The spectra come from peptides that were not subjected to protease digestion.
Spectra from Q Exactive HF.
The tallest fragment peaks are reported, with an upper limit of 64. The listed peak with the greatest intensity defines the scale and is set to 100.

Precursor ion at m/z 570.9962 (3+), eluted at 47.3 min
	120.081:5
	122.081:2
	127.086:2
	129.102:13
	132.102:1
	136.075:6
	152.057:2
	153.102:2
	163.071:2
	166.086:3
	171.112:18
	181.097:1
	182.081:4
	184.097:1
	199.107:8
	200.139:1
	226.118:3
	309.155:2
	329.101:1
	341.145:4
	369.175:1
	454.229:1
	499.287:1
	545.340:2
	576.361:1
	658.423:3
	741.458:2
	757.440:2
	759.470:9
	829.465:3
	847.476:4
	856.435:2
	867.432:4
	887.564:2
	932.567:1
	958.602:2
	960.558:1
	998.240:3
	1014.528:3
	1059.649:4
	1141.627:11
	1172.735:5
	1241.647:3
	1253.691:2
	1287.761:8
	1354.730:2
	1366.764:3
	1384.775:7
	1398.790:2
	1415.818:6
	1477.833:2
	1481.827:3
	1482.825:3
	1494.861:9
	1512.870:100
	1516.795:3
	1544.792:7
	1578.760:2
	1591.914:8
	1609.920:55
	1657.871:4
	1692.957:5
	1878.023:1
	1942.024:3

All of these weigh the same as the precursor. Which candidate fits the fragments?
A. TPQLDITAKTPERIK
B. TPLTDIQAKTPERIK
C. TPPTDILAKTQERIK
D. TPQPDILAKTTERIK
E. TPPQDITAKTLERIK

TPPQDITAKTLERIK, option E. Totals of matched b and y ions: 4 for A, 4 for B, 5 for C, 7 for D and 12 for E.

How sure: 0.99
Identified fragments: 129.102 y1-H2O | 171.112 a2 | 181.097 b2-H2O | 199.107 b2 | 200.139 y3-NH3^2 | 226.118 internal PQ | 341.145 internal PQD | 454.229 internal PQDI | 545.340 y4 | 658.423 y5 | 741.458 y6-H2O | 759.470 y6 | 887.564 y7 | 958.602 y8 | 1059.649 y9 | 1172.735 y10 | 1287.761 y11 | 1398.790 y12-NH3 | 1415.818 y12 | 1494.861 y13-H2O | 1512.870 y13 | 1591.914 y14-H2O | 1609.920 y14